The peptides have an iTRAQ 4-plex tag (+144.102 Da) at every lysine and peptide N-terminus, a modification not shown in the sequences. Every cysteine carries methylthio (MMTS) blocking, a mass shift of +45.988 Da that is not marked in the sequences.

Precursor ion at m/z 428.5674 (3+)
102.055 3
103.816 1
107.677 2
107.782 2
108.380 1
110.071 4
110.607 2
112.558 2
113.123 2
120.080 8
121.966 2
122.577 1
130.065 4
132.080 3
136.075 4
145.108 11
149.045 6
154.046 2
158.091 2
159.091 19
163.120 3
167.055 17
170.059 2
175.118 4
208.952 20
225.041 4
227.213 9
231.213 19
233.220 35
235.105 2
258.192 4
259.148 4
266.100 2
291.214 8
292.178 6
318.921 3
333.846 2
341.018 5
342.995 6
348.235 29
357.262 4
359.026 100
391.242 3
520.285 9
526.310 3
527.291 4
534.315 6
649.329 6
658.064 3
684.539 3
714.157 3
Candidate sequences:
- FVEETWGK [confident, 99%]
Modified residues: only the fixed ones | Formula: C55[13C]6H90N12[15N]2O16 | Intensity explained: 28% | Bond coverage: 7 of 7 | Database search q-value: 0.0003 | Residues the ladder does not order: none
Peak labels: 102.055 = immonium E, 120.080 = immonium F, 145.108 = tag ion, 159.091 = immonium W, 259.148 = y3-NH3^2+, 291.214 = y1, 292.178 = b1, 348.235 = y2, 391.242 = b2, 520.285 = b3, 534.315 = y3, 649.329 = b4

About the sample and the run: The study covers Triticum aestivum and Triticum turgidum subsp. durum. Sample details: material: wholemeal flour (grain); extract: total extractable protein (50% 1-propanol, Tris-HCl, DTT), tryptic peptides; itraq mix: control cultivar (114, 116) and ATI-silenced line (115, 117). The sample was digested using trypsin. Instrument | Q Exactive HF.